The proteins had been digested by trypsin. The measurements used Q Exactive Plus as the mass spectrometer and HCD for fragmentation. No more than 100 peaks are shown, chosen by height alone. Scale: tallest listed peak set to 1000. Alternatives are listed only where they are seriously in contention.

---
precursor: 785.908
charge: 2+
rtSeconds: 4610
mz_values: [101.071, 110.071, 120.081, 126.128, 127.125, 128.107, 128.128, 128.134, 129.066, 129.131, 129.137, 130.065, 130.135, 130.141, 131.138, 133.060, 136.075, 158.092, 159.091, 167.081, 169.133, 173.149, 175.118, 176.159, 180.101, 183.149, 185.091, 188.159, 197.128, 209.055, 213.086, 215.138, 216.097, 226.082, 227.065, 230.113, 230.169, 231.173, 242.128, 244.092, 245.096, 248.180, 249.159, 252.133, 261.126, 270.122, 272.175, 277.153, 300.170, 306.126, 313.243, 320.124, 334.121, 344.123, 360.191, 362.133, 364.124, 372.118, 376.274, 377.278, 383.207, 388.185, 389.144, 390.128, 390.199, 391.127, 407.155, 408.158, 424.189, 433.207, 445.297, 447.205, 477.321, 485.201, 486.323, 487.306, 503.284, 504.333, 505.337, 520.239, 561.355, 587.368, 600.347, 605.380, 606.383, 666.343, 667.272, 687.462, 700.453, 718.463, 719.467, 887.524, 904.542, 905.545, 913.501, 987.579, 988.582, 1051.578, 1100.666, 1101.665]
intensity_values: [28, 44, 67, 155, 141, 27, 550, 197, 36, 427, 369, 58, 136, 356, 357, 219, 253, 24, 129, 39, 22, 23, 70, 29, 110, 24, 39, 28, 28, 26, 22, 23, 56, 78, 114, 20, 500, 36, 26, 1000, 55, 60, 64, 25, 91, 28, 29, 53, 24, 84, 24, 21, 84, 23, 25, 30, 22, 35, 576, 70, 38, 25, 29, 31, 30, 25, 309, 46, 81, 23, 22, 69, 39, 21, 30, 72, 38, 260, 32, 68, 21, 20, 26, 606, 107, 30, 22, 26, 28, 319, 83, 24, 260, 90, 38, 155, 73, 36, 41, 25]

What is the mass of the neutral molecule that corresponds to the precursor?
1569.801 Da [(m/z − 1.00728) × 2].

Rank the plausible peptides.
DQYLM(ox)WLTQK(tmt), 99%

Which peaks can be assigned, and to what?
101.07 -> immonium Q, 126.13 -> reporter ion, 127.13 -> reporter ion, 128.13 -> reporter ion, 128.13 -> reporter ion, 129.13 -> reporter ion, 129.14 -> reporter ion, 130.14 -> reporter ion, 130.14 -> reporter ion, 131.14 -> reporter ion, 136.08 -> immonium Y, 159.09 -> immonium W, 197.13 -> int. LT-H2O, 215.14 -> int. LT, 216.10 -> a(2), 226.08 -> b(2)-H2O, 227.07 -> b(2)-NH3, 230.11 -> int. TQ, 230.17 -> cleaved tag, 231.17 -> cleaved tag iso1, 244.09 -> b(2), 245.10 -> b(2) iso1, 249.16 -> int. YL-CO, 261.13 -> int. LM(ox), 272.18 -> int. WL-CO, 277.15 -> int. YL, 300.17 -> int. WL, 306.13 -> int. M(ox)W-CO, 334.12 -> int. M(ox)W, 376.27 -> y(1), 377.28 -> y(1) iso1, 389.14 -> b(3)-H2O, 390.13 -> b(3)-NH3, 407.16 -> b(3), 408.16 -> b(3) iso1, 424.19 -> int. YLM(ox), 447.21 -> int. LM(ox)W, 486.32 -> y(2)-H2O, 487.31 -> y(2)-NH3, 504.33 -> y(2), 505.34 -> y(2) iso1, 520.24 -> b(4), 587.37 -> y(3)-H2O, 605.38 -> y(3), 606.38 -> y(3) iso1, 667.27 -> b(5), 700.45 -> y(4)-H2O, 718.46 -> y(4), 719.47 -> y(4) iso1, 887.52 -> y(5)-NH3, 904.54 -> y(5), 905.55 -> y(5) iso1, 987.58 -> y(6)-CH4SO, 988.58 -> y(6)-CH4SO iso1, 1051.58 -> y(6), 1100.67 -> y(7)-CH4SO, 1101.67 -> y(7)-CH4SO iso1

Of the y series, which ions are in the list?
y1, y2, y3, y4, y5 and y6.

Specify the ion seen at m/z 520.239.
m/z 520.239 is b(4): the first 4 residues (DQYL), charge 1+.